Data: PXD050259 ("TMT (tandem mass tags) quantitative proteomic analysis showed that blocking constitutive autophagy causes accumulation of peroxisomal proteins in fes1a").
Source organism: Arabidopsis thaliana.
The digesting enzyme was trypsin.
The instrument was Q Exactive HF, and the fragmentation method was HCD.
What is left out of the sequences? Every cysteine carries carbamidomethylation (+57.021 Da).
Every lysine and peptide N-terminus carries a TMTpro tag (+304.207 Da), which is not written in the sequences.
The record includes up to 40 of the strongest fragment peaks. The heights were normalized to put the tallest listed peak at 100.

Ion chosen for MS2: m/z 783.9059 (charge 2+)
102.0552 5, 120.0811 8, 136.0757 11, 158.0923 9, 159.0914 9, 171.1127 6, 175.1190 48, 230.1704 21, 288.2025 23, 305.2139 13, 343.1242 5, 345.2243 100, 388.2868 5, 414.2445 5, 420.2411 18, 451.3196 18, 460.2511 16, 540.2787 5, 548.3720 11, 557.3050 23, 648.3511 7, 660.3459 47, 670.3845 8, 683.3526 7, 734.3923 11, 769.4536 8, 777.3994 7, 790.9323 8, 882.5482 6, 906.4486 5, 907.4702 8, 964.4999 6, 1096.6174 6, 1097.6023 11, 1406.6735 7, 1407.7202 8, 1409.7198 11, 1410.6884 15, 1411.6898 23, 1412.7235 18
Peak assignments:
175.1190  y1 +R
288.2025  y2 +I
660.3459  y5 +GWE
907.4702  b6
964.4999  b7 +G
158.0923  y1-NH3
102.0552  imm. E
159.0914  imm. W
305.2139  tag ion
Best hit: SAESLDGWEIR
P(correct): 0.90
Elemental formula: C62[13C]7H108N16[15N]2O23; Calculated mass: 1565.8010 Da; Precursor error: -2.4 ppm; Share of listed intensity explained: 29%; Stretches of unproven order: S1-D6, W8-E9